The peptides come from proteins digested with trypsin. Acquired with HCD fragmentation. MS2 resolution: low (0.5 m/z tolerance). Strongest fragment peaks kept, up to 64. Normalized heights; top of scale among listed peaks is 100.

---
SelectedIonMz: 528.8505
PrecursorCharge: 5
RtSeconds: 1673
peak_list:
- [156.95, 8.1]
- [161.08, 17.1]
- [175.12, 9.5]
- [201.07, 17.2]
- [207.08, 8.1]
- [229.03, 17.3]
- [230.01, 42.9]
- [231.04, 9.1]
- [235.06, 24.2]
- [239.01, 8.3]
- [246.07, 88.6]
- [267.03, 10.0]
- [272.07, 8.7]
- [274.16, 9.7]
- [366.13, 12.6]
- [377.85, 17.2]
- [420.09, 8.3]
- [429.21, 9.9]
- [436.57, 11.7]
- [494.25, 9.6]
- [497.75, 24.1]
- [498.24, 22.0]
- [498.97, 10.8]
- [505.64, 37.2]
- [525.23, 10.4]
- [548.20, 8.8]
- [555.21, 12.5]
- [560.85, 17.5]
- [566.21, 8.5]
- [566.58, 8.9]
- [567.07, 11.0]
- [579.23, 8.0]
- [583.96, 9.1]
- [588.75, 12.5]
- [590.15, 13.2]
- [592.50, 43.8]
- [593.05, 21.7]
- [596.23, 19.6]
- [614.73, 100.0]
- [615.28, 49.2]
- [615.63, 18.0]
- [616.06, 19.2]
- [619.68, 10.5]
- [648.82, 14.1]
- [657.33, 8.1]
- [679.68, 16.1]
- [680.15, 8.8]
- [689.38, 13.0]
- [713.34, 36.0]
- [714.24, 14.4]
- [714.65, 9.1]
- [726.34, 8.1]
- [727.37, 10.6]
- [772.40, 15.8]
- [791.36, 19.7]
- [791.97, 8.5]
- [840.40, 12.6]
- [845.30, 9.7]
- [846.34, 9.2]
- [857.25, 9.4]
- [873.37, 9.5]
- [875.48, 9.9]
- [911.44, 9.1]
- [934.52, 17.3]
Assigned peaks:
ion	m/z
y1	175.12
y2	272.07
y5	596.23
y7	857.25
y10^2	614.73
y11^2	679.68
y13^2	791.36
y15^2	875.48
b2	274.16
b4	590.15
y5-NH3	579.23
b6-H2O	726.34
b7-H2O	873.37
a2	246.07
y7-NH3 or y14^2	840.40
Sequence: C(+57.02)IC(+57.02)RPGFAPSHEPHHC(+57.02)TPARPR (prob. 99%)
Mods: carbamidomethylation on C1, carbamidomethylation on C3 and carbamidomethylation on C16
Molecular formula: C111H170N40O30S3
Matched intensity: 31%
Cleavages seen: 10 of 21
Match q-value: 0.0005
Neutral mass: 2639.216 Da
Residues whose order the peaks leave open: C1-I2, C3-R4, P5-F7, A8-P9, S10-H11, P13-H15, C16-T17, P18-R20